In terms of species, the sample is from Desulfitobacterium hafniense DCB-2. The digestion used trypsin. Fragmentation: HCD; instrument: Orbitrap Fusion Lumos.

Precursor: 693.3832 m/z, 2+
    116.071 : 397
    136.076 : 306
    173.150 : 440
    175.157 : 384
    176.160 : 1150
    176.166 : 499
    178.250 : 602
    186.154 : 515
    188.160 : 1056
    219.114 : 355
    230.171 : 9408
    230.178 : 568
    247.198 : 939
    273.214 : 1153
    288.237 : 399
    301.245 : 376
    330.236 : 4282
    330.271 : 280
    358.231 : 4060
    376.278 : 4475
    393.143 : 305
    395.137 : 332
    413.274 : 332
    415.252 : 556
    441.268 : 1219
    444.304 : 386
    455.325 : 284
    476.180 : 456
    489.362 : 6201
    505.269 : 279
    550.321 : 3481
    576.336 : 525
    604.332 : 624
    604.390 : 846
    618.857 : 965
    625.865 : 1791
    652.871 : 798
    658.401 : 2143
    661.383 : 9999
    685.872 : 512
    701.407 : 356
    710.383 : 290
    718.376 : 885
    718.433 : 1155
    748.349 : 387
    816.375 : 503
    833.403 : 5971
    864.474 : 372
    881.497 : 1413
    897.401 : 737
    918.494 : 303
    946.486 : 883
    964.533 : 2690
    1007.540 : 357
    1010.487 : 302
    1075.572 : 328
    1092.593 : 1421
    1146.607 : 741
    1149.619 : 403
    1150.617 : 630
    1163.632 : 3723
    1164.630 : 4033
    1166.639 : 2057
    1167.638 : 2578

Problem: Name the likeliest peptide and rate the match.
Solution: (tmt)-QM(ox)YNDIK(tmt)
Confidence: secure, 99%

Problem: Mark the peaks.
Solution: 136.076: imm(Y), 230.171: intact tag, 330.236: a1, 358.231: b1, 376.278: y1, 393.143: internal YND, 441.268: b2-CH4SO, 489.362: y2, 505.269: b2, 604.332: b3-CH4SO, 604.390: y3, 661.383: precursor-CH4SO++, 701.407: y4-NH3, 718.376: b4-CH4SO, 718.433: y4, 833.403: b5-CH4SO, 864.474: y5-NH3, 881.497: y5, 897.401: b5, 946.486: b6-CH4SO, 964.533: y6-CH4SO, 1010.487: b6

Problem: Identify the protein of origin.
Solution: ATPase (Dhaf_4874, B8G0D2), residues 70 to 76.